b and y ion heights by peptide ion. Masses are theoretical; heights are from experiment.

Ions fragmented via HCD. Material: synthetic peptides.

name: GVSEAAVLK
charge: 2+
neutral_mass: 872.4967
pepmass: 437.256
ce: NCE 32
mz_array: [147.1128,157.0972,244.1292,260.1969,359.2107,359.2653,373.1718,430.3024,444.2089,501.3395,614.3144,630.3821,717.4141,727.3985]
intensity_array: [55,69,5,32,15,6,10,4,6,26,3,14,100,5]
ann: ["y1+","b2+","b3+","y2+","y7++","y3+","b4+","y4+","b5+","y5+","b7+","y6+","y7+","b8+"]

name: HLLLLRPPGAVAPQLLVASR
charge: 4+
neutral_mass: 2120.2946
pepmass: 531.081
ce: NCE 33
mz_array: [175.1190,216.6319,251.1503,262.1510,333.1881,364.2343,432.2565,442.2716,527.3244,534.8375,545.3406,584.3717,619.8903,658.4246,668.4166,732.4459,746.5035,786.4832,788.9879,1068.6676,1167.7361,1238.7732]
intensity_array: [22,3,46,12,53,11,93,8,4,20,74,38,100,41,6,29,12,12,9,6,10,16]
ann: ["y1+","y4++","b2+","y2+","y3+","b3+","y4+","y8++","y10++","b10++","y5+","b11++","b12++","y6+","b13++","b14++","b6+","y7+","b15++","b10+","b11+","b12+"]

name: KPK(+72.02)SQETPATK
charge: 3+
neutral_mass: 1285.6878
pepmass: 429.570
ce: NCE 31
mz_array: [147.1128,208.6288,213.6392,226.1550,248.1605,257.1552,259.1526,319.1976,321.1845,385.7058,416.2504,426.2711,431.2193,436.2296,513.3031,517.2980,520.2745,531.2773,570.7984,641.3617,646.3406,770.4043,774.3992,861.4312,871.4520]
intensity_array: [24,24,5,11,27,7,9,18,7,3,100,16,1,6,22,18,1,2,4,30,15,35,1,1,1]
ann: ["y1+","y4++","b3++","b2+","y2+","b4++","y5++","y3+","b5++","b6++","y4+","b3+","y8++","b7++","b4+","y5+","b9++","y9++","b10++","b5+","y6+","b6+","y7+","y8+","b7+"]

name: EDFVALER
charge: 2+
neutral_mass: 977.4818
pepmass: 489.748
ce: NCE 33
mz_array: [175.1190,245.0768,304.1616,392.1452,417.2456,488.2827,587.3511,734.4196,849.4465]
intensity_array: [50,22,9,5,23,100,33,20,5]
ann: ["y1+","b2+","y2+","b3+","y3+","y4+","y5+","y6+","y7+"]

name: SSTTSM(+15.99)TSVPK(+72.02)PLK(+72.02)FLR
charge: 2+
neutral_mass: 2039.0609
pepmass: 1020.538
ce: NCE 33
mz_array: [175.0713,175.1190,288.2030,435.2714,464.1987,571.8502,611.2341,635.3875,845.5244,1045.6405,1142.6932,1241.7616,1328.7937,1429.8413]
intensity_array: [1,6,2,5,1,2,1,3,19,2,100,10,11,10]
ann: ["b2+","y1+","y2+","y3+","b5+","y8++","b6+","y4+","y6+","y7+","y8+","y9+","y10+","y11+"]